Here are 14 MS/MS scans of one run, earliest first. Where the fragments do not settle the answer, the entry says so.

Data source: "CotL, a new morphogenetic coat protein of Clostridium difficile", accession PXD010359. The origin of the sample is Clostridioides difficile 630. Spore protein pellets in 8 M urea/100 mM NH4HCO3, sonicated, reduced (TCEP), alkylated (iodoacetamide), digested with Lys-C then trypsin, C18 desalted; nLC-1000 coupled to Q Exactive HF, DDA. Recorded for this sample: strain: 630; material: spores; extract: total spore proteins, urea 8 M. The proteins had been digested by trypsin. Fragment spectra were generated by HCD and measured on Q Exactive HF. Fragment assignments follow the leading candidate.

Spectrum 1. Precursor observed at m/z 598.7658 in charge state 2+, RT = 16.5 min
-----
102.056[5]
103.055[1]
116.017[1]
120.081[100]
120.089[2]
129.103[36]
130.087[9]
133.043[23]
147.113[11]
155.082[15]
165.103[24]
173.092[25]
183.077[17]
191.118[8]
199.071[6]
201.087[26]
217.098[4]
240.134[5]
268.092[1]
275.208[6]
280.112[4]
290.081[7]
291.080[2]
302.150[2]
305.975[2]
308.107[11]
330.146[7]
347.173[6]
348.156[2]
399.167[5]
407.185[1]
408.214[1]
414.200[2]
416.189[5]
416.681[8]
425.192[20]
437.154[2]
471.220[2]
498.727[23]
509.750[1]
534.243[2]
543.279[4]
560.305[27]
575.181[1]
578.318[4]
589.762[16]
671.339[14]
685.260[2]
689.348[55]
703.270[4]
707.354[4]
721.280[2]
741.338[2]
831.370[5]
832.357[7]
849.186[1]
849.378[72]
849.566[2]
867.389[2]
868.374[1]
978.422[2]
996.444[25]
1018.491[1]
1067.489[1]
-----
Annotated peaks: nothing assigned
Candidate: no peptide assigned
Observed mass: 1195.517 Da

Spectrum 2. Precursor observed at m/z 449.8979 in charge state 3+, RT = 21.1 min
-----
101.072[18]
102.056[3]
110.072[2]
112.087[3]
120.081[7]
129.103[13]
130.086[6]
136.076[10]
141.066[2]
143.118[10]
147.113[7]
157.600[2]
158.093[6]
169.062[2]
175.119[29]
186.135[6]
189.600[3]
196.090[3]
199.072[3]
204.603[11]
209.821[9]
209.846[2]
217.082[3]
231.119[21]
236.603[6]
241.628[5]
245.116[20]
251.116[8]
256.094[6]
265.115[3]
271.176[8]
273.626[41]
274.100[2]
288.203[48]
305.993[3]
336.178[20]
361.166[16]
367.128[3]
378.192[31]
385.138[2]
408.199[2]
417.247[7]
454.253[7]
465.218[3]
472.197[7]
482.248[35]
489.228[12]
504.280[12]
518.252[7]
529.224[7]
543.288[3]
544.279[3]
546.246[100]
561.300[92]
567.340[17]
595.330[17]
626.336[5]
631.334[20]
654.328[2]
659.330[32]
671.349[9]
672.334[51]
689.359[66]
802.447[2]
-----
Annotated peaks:
y1	175.119
y2	288.203
y3	417.247
y4	504.280
y5	561.300
y6	689.359
y7	802.447
b2	361.166
b3	489.228
b3++	245.116
b4	546.246
b4++	273.626
b5	659.330
y1-NH3	158.093
y2-NH3	271.176
y5-H2O	543.288
y5-NH3	544.279
y6-H2O	671.349
y6-NH3	672.334
y6-H2O++	336.178
b3-NH3	472.197
b3-NH3++	236.603
b4-CH4SO	482.248
b4-NH3	529.224
b4-NH3++	265.115
b5-CH4SO	595.330
a1	186.135
a4	518.252
a5	631.334
int(SE-H2O)	199.072
int(SE)	217.082
Imm-Q	101.072
Imm-E	102.056
Imm-R-NH3	112.087
Candidate: [Carbamidomethyl]-RM[Oxidation]QGLQGSEIR (prob. 90%)
From protein: Aminotransferase (CD630_36640, Q181R8)
Observed mass: 1346.672 Da

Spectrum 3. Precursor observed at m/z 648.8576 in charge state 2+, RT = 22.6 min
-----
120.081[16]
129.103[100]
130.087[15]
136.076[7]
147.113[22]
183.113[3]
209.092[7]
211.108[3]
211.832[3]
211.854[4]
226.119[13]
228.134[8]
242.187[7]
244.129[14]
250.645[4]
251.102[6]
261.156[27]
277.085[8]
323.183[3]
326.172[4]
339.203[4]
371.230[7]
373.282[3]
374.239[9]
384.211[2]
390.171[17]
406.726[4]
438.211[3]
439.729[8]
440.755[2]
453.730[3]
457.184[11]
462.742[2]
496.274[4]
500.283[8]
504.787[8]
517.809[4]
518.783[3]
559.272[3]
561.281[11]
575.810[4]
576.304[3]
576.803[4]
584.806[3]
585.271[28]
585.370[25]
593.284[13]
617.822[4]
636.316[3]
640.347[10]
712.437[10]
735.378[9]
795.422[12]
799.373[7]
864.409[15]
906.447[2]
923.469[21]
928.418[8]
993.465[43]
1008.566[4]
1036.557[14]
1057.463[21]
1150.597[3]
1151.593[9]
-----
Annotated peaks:
y1	147.113
y2	261.156
y3	374.239
y6	712.437
y8++	517.809
b3	457.184
b4	585.271
b6	795.422
b7	923.469
b8	1036.557
b8++	518.783
b9	1150.597
b9++	575.810
y1-H2O	129.103
y1-NH3	130.087
y2-NH3	244.129
b7-NH3	906.447
b7-NH3++	453.730
a8	1008.566
parent-NH3++	640.347
int(PIQ)	339.203
int(DH[Carbamidomethyl]K)	438.211
Imm-F	120.081
Candidate: FDH[Carbamidomethyl]KPIQLNK (prob. 60%); alternatively [Carbamidomethyl]-FDHKPIQLNK (prob. 15%)
These differ only in where the modification sits.
Observed mass: 1295.701 Da

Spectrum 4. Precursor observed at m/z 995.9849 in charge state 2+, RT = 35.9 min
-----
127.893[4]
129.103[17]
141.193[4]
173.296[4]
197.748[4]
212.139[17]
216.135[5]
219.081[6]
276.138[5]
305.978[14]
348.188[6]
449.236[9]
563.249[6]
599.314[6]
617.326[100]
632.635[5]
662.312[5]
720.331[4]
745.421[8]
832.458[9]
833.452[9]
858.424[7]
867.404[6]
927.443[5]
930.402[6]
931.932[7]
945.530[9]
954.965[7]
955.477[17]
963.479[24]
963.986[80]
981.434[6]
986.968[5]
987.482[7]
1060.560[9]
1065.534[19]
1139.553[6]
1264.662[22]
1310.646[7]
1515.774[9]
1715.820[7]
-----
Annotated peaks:
y3	348.188
y4	449.236
y6	617.326
y7	745.421
y8	832.458
y9	945.530
y10	1060.560
y12	1264.662
b2	276.138
b5	563.249
b8	930.402
y1-H2O	129.103
y2-H2O	216.135
y6-H2O	599.314
b2-CH4SO	212.139
b6-CH4SO	662.312
b9-CH4SO	981.434
parent-CH4SO++	963.479
parent-NH3++	986.968
parent-CH4SO++ iso1	963.986
Candidate: KM[Oxidation]AESYGFDISKPATNSK picked at isotope +1 (prob. 99%)
From protein: Formate acetyltransferase (plfB, Q189V5)
Observed mass: 1989.955 Da (M+1 peak)

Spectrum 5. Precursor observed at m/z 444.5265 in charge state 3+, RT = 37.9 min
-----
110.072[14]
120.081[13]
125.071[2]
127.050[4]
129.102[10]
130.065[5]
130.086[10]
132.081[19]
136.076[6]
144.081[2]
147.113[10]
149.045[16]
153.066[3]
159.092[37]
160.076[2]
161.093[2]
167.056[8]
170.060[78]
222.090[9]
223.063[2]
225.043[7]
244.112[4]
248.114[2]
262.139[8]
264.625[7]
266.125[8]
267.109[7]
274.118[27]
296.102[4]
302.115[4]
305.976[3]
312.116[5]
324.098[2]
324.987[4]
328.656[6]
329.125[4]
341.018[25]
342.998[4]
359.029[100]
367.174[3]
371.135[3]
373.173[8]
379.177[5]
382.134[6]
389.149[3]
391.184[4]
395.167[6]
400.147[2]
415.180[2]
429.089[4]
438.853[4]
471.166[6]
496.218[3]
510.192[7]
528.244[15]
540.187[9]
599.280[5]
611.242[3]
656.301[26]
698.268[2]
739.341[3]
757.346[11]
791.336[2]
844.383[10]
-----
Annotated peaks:
y1	147.113
y2	262.139
y3	391.184
y4	528.244
y4++	264.625
y5	599.280
y6	656.301
y6++	328.656
y7	757.346
y7++	379.177
y8	844.383
y1-H2O	129.102
y1-NH3	130.086
y3-H2O	373.173
y7-H2O	739.341
parent-NH3+++	438.853
int(GAH)	266.125
int(D[Dehydrated]GF)	302.115
int(TGAH)	367.174
int(HED)	382.134
int(D[Dehydrated]GFS)	389.149
int(GAHE)	395.167
Imm-H	110.072
Imm-F	120.081
Imm-W	159.092
Candidate: WD[Dehydrated]GFSTGAHEDK (prob. 55%)
Observed mass: 1330.558 Da

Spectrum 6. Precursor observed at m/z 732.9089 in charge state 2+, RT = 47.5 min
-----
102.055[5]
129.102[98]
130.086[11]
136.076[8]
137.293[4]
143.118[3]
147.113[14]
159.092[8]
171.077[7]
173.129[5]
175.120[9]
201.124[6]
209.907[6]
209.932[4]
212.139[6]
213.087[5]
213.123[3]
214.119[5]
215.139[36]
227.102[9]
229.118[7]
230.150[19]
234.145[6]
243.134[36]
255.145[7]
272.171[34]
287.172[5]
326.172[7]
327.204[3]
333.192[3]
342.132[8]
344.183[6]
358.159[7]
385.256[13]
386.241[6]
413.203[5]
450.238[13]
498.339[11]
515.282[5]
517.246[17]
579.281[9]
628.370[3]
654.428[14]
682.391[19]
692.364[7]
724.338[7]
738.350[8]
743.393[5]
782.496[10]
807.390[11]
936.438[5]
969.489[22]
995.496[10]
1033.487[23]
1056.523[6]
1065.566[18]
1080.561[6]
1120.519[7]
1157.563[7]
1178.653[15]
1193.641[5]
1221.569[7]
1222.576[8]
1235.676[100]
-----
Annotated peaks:
y1	175.120
y2	272.171
y3	385.256
y4	498.339
y6	654.428
y7	782.496
y10	1065.566
y11	1178.653
y12	1235.676
y13++	682.391
b2	230.150
b3	287.172
b11	1080.561
b12	1193.641
y2-NH3	255.145
b2-H2O	212.139
b2-NH3	213.123
Imm-E	102.055
Candidate: TKGLN[Ammonia-loss]GEQGVIIPR (prob. 70%)
Observed mass: 1463.803 Da

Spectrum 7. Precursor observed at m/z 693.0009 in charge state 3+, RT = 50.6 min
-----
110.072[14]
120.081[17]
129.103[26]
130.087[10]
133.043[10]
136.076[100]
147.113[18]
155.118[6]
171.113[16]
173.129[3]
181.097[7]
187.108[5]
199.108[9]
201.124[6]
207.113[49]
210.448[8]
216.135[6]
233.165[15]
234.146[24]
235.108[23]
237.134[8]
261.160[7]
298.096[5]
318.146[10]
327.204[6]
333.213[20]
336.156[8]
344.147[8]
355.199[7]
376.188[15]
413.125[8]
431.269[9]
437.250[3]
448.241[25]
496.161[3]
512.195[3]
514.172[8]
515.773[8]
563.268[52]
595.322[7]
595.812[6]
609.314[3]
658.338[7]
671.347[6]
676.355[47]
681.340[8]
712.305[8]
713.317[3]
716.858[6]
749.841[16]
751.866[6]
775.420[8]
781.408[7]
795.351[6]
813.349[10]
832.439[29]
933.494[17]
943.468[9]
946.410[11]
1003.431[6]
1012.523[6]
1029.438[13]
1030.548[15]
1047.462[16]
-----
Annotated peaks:
y1	147.113
y2	234.146
y3	333.213
y4	448.241
y5	563.268
y6	676.355
y7	775.420
y8	832.439
y9	933.494
y10	1030.548
y10++	515.773
b2	235.108
b3	336.156
b6	671.347
b8	946.410
b9	1047.462
y1-H2O	129.103
y1-NH3	130.087
y2-H2O	216.135
y6-H2O	658.338
y10-H2O	1012.523
b3-H2O	318.146
b9-H2O	1029.438
a2	207.113
int(TP-CO)	171.113
int(TV-CO)	173.129
int(TP-H2O)	181.097
int(VS)	187.108
int(TP)	199.108
int(TV)	201.124
int(VH)	237.134
int(HC[Carbamidomethyl])	298.096
int(LN[Deamidated]D)	344.147
int(PTGV)	355.199
int(HC[Carbamidomethyl]D)	413.125
int(TVVH)	437.250
int(VHC[Carbamidomethyl]D)	512.195
int(HC[Carbamidomethyl]DT)	514.172
Imm-H	110.072
Imm-C(cam)	133.043
Imm-Y	136.076
Candidate: YATVVHC[Carbamidomethyl]DTPTGVLN[Deamidated]DVSK (prob. 99%)
From protein: Aminotransferase, alanine--glyoxylate transaminase (CD630_25320, Q182L9)
Observed mass: 2075.981 Da

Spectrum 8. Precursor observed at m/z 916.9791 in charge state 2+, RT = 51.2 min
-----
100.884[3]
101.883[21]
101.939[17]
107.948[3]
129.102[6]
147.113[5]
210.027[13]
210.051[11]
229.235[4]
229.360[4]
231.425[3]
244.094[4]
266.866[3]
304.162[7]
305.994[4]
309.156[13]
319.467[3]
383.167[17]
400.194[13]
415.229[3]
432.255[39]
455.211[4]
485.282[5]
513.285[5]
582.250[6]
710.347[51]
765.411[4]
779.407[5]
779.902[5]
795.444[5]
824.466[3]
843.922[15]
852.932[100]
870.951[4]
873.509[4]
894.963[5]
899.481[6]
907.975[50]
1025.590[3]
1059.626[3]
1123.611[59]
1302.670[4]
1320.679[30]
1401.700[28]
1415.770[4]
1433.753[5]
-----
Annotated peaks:
y1	147.113
y3	432.255
y5	710.347
y11	1320.679
y12	1433.753
y13++	795.444
b2	244.094
b3	400.194
b4	513.285
b7	824.466
b10	1123.611
b12	1401.700
b13++	779.407
b14++	843.922
y1-H2O	129.102
y3-NH3	415.229
y11-H2O	1302.670
y12-H2O	1415.770
b3-NH3	383.167
a4	485.282
parent-H2O++	907.975
b13++ iso1	779.902
Candidate: [Carbamidomethyl]-GERIPLTIADYDREK (prob. 60%); alternatively GE[Carbamidomethyl]RIPLTIADYDREK (prob. 10%)
These differ only in where the modification sits.
Observed mass: 1831.944 Da

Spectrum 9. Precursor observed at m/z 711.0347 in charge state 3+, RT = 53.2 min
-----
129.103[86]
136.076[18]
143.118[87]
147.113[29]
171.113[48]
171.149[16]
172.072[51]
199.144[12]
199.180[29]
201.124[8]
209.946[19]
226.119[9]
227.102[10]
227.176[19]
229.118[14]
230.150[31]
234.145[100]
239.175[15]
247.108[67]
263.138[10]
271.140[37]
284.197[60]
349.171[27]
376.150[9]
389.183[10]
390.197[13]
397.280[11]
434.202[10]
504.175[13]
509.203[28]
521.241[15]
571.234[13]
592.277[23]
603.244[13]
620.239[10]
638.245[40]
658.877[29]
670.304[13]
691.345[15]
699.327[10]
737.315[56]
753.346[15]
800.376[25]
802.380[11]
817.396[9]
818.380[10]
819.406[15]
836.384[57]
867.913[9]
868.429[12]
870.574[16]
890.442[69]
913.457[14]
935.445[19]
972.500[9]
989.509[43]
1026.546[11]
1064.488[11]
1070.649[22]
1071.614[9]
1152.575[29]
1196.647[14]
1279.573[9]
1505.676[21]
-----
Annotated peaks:
y1	147.113
y2	234.145
y3	349.171
y4	509.203
y5	638.245
y6	737.315
y7	836.384
y8	935.445
y9	1064.488
y11	1279.573
y13	1505.676
y13++	753.346
y14++	817.396
y15++	867.913
b2	171.113
b3	284.197
b4	397.280
b11	1196.647
y1-H2O	129.103
y5-H2O	620.239
y7-H2O	818.380
a2	143.118
int(VV-CO)	171.149
int(VV)	199.144
int(II-CO)	199.180
int(EV-CO)	201.124
int(PE)	227.102
int(II)	227.176
int(EV)	229.118
int(TK)	230.150
int(VEC[Carbamidomethyl]N[Deamidated])	504.175
int(PESQE)	571.234
int(PESQEV)	670.304
Candidate: GIIITKPESQEVVVEC[Carbamidomethyl]N[Deamidated]SK (prob. 99%)
From protein: Ion-translocating oxidoreductase complex subunit B (rnfB, Q18B01)
Observed mass: 2130.082 Da

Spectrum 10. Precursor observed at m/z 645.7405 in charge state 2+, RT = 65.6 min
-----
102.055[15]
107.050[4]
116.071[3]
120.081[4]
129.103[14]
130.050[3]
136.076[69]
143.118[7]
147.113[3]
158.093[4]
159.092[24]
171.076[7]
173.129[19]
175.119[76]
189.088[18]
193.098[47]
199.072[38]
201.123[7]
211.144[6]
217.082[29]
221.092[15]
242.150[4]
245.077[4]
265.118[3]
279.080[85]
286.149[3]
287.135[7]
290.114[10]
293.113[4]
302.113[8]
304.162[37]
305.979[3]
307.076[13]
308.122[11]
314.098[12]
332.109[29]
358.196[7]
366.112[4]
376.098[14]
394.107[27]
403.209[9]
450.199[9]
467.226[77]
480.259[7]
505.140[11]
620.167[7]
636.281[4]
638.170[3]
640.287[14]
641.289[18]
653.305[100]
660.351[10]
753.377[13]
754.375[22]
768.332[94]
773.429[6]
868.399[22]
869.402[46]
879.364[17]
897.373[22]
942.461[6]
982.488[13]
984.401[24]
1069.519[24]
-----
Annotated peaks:
y1	175.119
y2	304.162
y3	467.226
y4	653.305
y5	768.332
y6	897.373
y7	984.401
b2	307.076
b3	394.107
b5	638.170
y1-NH3	158.093
y2-H2O	286.149
y2-NH3	287.135
y3-NH3	450.199
y4-NH3	636.281
y6-H2O	879.364
b3-H2O	376.098
b4-H2O	505.140
b5-H2O	620.167
a2	279.080
a3	366.112
int(SE-CO)	189.088
int(SE-H2O)	199.072
int(SE)	217.082
int(ED)	245.077
int(YE-CO)	265.118
int(YE)	293.113
int(DW)	302.113
int(SED-H2O)	314.098
int(SED)	332.109
Imm-E	102.055
Imm-Y	136.076
Imm-W	159.092
Candidate: C[Pyro-carbamidomethyl]YSEDWYER (prob. 75%)
Observed mass: 1289.466 Da

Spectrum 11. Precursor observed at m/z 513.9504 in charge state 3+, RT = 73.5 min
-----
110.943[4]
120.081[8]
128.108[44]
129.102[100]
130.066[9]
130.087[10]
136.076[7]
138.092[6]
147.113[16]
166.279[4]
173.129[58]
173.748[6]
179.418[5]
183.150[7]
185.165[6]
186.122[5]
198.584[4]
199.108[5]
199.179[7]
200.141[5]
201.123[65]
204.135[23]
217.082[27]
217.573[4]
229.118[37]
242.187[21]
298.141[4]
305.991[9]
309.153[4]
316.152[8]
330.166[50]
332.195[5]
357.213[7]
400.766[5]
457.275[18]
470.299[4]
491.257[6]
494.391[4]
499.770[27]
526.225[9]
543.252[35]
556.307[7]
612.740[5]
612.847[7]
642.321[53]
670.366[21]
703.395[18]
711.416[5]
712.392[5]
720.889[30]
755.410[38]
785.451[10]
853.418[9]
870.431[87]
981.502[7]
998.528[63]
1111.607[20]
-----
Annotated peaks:
y1	147.113
y2	204.135
y3	332.195
y5	543.252
y6	642.321
y7	755.410
y8	870.431
y9	998.528
y9++	499.770
y10	1111.607
y10++	556.307
y11++	612.847
y12++	670.366
y13++	720.889
b2	201.123
b3	316.152
b7	785.451
y1-H2O	129.102
y1-NH3	130.087
y2-H2O	186.122
y5-NH3	526.225
y8-NH3	853.418
y9-NH3	981.502
y9-NH3++	491.257
b3-H2O	298.141
a2	173.129
int(TD)	217.082
int(DL)	229.118
int(LK)	242.187
int(TDL)	330.166
int(LKD)	357.213
int(DLLK)	470.299
Candidate: VTDLLKDLVD[Dehydrated]NQGK (prob. 85%)
From protein: Ferredoxin--NADP(+) reductase subunit alpha (CD630_15360, Q18C55)
Observed mass: 1538.829 Da

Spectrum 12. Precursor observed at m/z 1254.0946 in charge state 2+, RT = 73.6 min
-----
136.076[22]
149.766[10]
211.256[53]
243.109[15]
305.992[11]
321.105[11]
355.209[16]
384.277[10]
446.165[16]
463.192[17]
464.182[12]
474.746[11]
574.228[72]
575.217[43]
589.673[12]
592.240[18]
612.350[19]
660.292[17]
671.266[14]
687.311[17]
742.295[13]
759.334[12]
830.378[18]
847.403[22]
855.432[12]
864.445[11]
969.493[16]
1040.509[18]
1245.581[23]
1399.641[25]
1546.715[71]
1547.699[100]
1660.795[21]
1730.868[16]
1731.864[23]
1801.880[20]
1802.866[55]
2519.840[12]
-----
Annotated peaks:
y3	355.209
y5	612.350
y7	855.432
y8	969.493
y9	1040.509
y12	1399.641
y13	1546.715
y15	1730.868
y16	1801.880
b4	464.182
b5	592.240
b8	847.403
b4-H2O	446.165
b5-H2O	574.228
b5-NH3	575.217
b6-H2O	687.311
b7-NH3	759.334
b8-NH3	830.378
int(NQ)	243.109
Imm-Y	136.076
y15 iso1	1731.864
Candidate: EGYNQIAAIFEETANNEKEHAK picked at isotope +1 (prob. 99%)
From protein: Rubrerythrin (rbr, Q18A24)
Observed mass: 2506.175 Da (M+1 peak)

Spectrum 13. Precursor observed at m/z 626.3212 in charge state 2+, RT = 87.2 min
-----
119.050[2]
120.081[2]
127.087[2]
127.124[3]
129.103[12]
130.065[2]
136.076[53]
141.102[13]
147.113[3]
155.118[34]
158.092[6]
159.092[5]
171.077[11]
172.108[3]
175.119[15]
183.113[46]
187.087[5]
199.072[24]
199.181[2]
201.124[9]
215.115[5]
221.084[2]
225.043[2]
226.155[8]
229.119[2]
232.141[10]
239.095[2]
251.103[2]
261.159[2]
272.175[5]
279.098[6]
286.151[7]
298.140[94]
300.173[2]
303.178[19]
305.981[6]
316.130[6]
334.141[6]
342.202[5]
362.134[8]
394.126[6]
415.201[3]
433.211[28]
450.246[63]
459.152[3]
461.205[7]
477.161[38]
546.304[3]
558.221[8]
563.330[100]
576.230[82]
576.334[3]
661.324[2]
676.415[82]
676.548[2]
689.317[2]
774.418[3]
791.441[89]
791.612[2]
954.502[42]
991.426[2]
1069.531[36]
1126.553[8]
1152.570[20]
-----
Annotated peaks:
y1	175.119
y2	232.141
y3	303.178
y4	450.246
y5	563.330
y6	676.415
y7	791.441
y8	954.502
y9	1069.531
y10	1126.553
b2	183.113
b3	298.140
b4	461.205
b5	576.230
b6	689.317
y1-NH3	158.092
y2-NH3	215.115
y3-NH3	286.151
y5-NH3	546.304
y7-NH3	774.418
b5-H2O	558.221
a2	155.118
a4	433.211
a6	661.324
int(DI-CO)	201.124
int(DI)	229.119
int(DY-CO)	251.103
int(IF)	261.159
int(DY)	279.098
int(DII)	342.202
int(DYD)	394.126
Imm-F	120.081
Imm-Y	136.076
Candidate: [Delta:H(2)C(2)]-VGDYDIIFAGR (prob. 85%)
From protein: Electron transfer flavoprotein small subunit (etfB1, Q188I4)
Observed mass: 1250.628 Da

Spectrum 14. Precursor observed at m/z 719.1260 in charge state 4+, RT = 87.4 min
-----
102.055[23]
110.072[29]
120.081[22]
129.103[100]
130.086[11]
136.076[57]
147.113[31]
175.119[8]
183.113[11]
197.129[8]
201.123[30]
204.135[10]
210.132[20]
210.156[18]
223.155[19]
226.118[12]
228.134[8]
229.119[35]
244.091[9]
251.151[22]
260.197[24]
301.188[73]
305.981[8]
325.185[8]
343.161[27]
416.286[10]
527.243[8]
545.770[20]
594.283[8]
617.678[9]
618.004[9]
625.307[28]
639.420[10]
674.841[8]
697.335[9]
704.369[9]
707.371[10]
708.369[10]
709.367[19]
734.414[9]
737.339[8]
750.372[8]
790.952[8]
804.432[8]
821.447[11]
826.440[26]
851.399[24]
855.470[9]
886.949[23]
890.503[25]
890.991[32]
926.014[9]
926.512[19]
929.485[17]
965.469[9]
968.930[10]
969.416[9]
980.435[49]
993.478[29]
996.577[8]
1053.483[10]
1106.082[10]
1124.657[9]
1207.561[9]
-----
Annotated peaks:
y1	147.113
y2	204.135
y3	301.188
y6	639.420
y9	996.577
y10	1124.657
y13++	734.414
y14++	790.952
y15++	855.470
y16++	890.991
b6	737.339
b7	851.399
b8	980.435
y1-H2O	129.103
y1-NH3	130.086
Imm-E	102.055
Imm-Y	136.076
Candidate: KYNTTENEIAELN[Deamidated]DIKLDEPIKPGK (prob. 95%)
From protein: Spore coat protein (sipL, Q181G7)
Observed mass: 2872.475 Da